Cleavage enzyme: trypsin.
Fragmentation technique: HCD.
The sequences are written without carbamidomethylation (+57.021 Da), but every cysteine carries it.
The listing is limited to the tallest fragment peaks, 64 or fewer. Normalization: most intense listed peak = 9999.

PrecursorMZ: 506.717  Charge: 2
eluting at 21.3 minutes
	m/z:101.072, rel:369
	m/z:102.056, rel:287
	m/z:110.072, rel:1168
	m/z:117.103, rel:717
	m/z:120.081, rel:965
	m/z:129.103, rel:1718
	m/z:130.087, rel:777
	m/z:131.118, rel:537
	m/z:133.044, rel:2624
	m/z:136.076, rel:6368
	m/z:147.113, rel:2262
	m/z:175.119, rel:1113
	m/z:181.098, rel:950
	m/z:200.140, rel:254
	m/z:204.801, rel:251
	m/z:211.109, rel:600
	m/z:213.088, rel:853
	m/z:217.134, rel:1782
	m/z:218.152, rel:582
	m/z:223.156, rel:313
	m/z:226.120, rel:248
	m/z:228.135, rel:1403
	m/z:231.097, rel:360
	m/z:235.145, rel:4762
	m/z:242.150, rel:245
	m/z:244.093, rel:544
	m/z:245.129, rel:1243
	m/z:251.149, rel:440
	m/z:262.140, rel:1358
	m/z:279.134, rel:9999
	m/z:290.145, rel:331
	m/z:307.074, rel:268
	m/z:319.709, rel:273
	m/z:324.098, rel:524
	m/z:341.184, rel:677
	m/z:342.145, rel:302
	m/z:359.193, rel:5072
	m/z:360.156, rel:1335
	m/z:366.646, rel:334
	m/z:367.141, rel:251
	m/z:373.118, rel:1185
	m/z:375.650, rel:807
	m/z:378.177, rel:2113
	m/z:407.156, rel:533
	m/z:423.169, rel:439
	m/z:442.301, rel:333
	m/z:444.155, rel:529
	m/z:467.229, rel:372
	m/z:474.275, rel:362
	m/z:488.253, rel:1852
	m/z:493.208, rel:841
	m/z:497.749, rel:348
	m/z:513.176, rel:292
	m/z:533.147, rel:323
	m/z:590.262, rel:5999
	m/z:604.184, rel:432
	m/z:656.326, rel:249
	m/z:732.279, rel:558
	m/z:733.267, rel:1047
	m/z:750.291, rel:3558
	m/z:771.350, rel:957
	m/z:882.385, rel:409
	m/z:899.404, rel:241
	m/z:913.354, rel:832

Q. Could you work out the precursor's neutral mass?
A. That works out to 1011.419 Da: (m/z − 1.00728) × 2.

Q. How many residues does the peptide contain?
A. It has 8 residues.

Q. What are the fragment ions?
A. imm. Y = 136.076 | y5 = 590.262 | a2 = 235.145 | y6 = 750.291 | imm. C(cam) = 133.044 | y1 = 147.113 | y3 = 378.177 | y1-H2O = 129.103 | b2-H2O = 245.129 | int. CPD = 373.118 | y6-NH3 = 733.267 | int. PD = 213.088 | y4 = 493.208 | y7 = 913.354 | y6 2+ = 375.650 | y1-NH3 = 130.087 | y2 = 218.152 | y6-H2O = 732.279 | int. PDCA = 444.155 | b3 = 423.169 | y6-H2O 2+ = 366.646 | int. CPDC = 533.147 | y2-H2O = 200.140

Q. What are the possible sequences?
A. VYCPDCAK - 0.99

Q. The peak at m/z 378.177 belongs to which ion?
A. m/z 378.177, ion y3, the last 3 residues (CAK), charge 1+.

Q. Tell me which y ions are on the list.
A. y1, y2, y3, y4, y5, y6 and y7.

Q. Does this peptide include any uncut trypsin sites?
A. Zero missed sites.

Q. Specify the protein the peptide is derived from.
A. Isoform 1 of Four and a half LIM domains protein 1 (FHL1, Q13642-1), residues 271 to 278 (not unique: other genes encoding it, 2).